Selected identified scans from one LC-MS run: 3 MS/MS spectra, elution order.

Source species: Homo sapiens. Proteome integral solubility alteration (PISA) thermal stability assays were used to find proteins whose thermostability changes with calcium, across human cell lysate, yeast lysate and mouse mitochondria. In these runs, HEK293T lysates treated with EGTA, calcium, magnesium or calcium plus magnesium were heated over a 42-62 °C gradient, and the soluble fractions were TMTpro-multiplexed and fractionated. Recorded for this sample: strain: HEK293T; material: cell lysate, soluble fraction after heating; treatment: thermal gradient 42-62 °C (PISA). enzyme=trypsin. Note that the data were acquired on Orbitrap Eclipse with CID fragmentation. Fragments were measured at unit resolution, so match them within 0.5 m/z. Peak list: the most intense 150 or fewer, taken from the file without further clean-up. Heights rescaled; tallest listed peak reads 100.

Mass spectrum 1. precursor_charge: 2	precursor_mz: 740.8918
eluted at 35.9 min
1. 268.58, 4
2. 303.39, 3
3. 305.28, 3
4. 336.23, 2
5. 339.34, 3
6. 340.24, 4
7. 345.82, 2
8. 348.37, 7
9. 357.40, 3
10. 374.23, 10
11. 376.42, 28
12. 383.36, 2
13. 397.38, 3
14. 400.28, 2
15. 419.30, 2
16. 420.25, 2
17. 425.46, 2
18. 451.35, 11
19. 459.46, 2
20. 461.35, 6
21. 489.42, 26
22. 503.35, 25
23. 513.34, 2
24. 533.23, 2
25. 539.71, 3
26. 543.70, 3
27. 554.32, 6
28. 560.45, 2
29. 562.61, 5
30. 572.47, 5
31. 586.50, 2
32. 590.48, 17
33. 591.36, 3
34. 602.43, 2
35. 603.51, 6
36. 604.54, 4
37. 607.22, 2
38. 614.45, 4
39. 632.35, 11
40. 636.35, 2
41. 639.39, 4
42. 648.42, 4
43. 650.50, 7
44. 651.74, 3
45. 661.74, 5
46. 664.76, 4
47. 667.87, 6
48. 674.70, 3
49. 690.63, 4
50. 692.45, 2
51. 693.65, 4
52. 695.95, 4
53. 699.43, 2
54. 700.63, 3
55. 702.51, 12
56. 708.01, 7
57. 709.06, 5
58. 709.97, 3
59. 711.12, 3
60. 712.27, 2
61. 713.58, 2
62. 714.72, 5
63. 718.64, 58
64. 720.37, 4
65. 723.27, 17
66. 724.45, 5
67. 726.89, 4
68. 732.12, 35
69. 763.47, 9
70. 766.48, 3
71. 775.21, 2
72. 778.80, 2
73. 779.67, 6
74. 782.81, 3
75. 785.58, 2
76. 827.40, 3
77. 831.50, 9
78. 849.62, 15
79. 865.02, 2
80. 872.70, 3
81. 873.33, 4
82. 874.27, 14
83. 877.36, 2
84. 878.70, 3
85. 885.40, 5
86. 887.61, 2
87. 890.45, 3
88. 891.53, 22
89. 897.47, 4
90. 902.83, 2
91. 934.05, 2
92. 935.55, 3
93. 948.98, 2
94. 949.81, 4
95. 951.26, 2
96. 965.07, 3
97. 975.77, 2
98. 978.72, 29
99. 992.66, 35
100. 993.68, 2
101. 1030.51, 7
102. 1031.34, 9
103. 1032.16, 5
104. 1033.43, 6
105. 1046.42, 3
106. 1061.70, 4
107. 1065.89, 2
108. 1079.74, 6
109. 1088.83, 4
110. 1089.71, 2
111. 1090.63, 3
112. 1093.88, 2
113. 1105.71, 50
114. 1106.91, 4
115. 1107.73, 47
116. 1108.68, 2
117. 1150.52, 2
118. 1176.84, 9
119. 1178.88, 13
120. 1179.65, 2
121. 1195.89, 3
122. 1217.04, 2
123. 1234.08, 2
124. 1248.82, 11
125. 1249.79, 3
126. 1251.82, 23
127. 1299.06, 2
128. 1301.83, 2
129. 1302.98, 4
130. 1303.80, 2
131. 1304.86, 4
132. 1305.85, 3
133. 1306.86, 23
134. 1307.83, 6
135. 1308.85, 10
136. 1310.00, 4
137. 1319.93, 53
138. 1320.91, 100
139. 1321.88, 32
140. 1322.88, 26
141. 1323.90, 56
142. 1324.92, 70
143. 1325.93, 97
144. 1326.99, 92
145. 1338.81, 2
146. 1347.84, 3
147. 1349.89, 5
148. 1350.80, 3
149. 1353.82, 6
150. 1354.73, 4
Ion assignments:
* 303.39 = y2+
* 374.23 = y3+
* 503.35 = y4+
* 632.35 = y5+
* 763.47 = y6+
* 891.53 = y7+
* 992.66 = y8+
* 1105.71 = y9+
* 376.42 = b1+
* 489.42 = b2+
* 590.48 = b3+
* 718.64 = b4+
* 849.62 = b5+
* 978.72 = b6+
* 1107.73 = b7+
* 1178.88 = b8+
* 1306.86 = b9+
* 614.45 = y5-H2O+
* 572.47 = b3-H2O+
* 700.63 = b4-H2O+
* 348.37 = a1+
* 562.61 = a3+
* 690.63 = a4+
* 732.12 = prec-H2O++
* 591.36 = b3+ isotope
* 993.68 = y8+ isotope
* 1106.91 = y9+ isotope
* 1108.68 = b7+ isotope
* 1307.83 = b9+ isotope
Best hit: (+304.21)-ALTQMEEAQR, probability 99%
Precursor neutral mass: 1479.769 Da

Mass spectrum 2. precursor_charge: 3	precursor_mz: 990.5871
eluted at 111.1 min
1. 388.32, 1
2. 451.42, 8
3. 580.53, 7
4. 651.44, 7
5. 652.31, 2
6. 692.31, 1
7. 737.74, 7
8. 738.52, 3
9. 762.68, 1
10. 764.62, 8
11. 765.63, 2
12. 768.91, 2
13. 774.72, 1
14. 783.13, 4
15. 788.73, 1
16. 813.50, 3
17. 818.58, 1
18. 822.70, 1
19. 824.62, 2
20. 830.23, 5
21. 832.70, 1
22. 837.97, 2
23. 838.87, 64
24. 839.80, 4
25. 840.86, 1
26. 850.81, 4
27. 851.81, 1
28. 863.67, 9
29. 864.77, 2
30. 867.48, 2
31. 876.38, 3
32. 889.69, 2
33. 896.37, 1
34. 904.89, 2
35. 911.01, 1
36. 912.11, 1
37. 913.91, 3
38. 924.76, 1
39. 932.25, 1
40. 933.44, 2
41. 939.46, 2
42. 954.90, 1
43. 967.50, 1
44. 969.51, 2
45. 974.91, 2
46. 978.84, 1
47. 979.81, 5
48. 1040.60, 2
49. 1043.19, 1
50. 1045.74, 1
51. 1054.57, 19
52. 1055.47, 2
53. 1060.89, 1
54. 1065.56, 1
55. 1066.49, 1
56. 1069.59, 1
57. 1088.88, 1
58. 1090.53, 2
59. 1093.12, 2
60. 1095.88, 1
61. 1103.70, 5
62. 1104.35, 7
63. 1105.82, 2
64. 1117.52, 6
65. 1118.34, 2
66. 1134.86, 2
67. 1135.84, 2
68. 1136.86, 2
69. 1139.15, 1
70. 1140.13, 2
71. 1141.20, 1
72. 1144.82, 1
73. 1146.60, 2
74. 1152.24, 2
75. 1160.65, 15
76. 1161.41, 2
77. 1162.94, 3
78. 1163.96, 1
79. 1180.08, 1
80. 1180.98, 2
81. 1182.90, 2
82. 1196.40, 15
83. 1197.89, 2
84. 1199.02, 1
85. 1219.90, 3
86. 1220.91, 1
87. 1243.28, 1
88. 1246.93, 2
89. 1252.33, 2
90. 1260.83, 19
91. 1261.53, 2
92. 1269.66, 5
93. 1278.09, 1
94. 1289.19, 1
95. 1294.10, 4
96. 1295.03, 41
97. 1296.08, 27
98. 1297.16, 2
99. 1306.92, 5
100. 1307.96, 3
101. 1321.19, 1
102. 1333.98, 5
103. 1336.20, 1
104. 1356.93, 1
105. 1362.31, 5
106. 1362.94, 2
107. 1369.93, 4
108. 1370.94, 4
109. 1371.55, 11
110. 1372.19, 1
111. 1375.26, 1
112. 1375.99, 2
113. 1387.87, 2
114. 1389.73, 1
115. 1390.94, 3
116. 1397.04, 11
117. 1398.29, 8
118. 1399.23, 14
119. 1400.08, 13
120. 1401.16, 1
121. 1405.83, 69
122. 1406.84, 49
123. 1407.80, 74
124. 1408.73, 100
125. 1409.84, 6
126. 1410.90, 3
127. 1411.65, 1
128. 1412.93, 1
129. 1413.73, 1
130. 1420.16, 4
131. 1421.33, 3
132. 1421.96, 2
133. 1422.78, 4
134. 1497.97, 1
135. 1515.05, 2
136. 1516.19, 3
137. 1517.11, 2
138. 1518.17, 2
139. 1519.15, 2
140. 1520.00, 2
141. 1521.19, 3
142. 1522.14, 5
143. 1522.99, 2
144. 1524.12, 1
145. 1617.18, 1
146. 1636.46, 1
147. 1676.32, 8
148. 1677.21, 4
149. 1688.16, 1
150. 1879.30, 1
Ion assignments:
* 451.42 = y1+
* 580.53 = y2+
* 651.44 = y3+
* 764.62 = y4+
* 863.67 = y5+
* 1219.90 = y9+
* 1306.92 = y10+
* 1405.83 = y11+
* 1676.32 = y13+
* 838.87 = y13++
* 1117.52 = y18++
* 737.74 = b1+
* 850.81 = b2+
* 979.81 = b3+
* 1295.03 = b6+
* 1408.73 = b7+
* 783.13 = b8++
* 876.38 = b10++
* 933.44 = b12++
* 1054.57 = b14++
* 1103.70 = b15++
* 1160.65 = b16++
* 1390.94 = b7-H2O+
* 652.31 = y3+ isotope
* 765.63 = y4+ isotope
* 851.81 = b2+ isotope
* 864.77 = y5+ isotope
* 1220.91 = y9+ isotope
* 1296.08 = b6+ isotope
* 1307.96 = y10+ isotope
* 1406.84 = y11+ isotope
* 1409.84 = b7+ isotope
* 1677.21 = y13+ isotope
Best hit: (+304.21)-K(+304.21)LELSDNRVSGGLEVLAEK(+304.21), probability 99%
Precursor neutral mass: 2968.739 Da

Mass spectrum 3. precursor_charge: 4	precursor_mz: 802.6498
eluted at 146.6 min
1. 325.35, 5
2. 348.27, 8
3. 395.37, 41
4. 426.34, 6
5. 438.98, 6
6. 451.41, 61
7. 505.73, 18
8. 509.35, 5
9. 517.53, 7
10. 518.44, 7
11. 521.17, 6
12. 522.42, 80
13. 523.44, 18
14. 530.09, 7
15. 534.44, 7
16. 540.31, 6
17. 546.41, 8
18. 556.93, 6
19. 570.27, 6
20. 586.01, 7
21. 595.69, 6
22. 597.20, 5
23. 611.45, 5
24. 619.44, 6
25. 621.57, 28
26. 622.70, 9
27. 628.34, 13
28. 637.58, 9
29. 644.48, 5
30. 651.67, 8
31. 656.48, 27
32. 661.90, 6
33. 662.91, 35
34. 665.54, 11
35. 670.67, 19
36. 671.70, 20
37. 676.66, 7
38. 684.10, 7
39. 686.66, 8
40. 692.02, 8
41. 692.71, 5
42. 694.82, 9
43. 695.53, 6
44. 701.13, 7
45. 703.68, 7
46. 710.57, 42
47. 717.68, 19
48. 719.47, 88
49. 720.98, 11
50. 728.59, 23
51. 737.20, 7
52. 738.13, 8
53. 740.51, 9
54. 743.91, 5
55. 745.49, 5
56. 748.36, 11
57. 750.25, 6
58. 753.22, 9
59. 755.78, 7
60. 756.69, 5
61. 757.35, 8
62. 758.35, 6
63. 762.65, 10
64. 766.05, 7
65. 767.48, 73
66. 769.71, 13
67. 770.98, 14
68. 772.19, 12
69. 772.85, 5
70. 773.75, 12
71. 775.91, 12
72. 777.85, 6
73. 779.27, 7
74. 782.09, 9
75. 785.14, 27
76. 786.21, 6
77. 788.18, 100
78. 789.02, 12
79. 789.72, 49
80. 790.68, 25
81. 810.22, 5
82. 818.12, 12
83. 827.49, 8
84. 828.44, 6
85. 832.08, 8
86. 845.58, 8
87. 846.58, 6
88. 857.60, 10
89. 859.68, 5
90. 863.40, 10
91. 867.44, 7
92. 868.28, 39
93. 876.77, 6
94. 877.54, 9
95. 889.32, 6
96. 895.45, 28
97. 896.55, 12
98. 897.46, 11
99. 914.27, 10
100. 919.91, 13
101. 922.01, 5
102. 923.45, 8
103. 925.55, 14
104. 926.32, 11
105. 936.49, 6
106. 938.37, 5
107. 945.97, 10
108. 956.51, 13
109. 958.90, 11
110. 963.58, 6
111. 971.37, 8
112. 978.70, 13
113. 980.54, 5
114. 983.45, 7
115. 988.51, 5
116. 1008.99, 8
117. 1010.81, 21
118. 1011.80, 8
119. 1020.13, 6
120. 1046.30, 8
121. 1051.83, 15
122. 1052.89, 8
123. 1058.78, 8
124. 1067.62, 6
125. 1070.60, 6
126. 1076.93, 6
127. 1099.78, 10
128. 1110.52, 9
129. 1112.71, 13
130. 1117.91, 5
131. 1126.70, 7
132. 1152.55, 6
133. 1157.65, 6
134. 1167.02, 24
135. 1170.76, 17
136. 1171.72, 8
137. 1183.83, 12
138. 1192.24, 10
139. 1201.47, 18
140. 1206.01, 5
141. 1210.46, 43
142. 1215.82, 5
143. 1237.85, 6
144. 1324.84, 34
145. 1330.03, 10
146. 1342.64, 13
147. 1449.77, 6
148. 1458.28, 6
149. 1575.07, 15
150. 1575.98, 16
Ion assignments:
* 451.41 = y1+
* 522.42 = y2+
* 621.57 = y3+
* 692.71 = y4+
* 789.72 = y5+
* 395.37 = y5++
* 876.77 = y6+
* 1117.91 = y8+
* 868.28 = y13++
* 925.55 = y14++
* 509.35 = b2+
* 695.53 = b3+
* 1170.76 = b7+
* 788.18 = b11++
* 1046.30 = b15++
* 1167.02 = b17++
* 1210.46 = b18++
* 1010.81 = b6+ or y16-H2O++
* 1099.78 = y17++ or y8-H2O+
* 523.44 = y2+ isotope
* 622.70 = y3+ isotope
* 790.68 = y5+ isotope
* 1171.72 = b7+ isotope
Best hit: (+304.21)-GFWSDIC(+57.02)STDTPC(+57.02)QMQLSPAVAK(+304.21), probability 99%
Precursor neutral mass: 3206.570 Da